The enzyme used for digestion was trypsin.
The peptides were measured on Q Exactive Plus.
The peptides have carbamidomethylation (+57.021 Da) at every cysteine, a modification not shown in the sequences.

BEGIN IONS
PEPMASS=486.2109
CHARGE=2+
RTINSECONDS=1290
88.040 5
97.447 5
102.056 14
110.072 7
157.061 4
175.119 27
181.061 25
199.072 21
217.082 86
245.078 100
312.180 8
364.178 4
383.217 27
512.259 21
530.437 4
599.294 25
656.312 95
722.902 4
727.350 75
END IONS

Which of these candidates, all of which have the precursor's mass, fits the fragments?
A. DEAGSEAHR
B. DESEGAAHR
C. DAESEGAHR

The answer is A.

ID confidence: 99%
Peaks accounted for: 245.078: b2; 656.312: y6; 217.082: a2; 727.350: y7; 383.217: y3; 175.119: y1; 599.294: y5; 512.259: y4; 102.056: imm. E; 312.180: y2; 110.072: imm. H; 88.040: a1; 364.178: y7++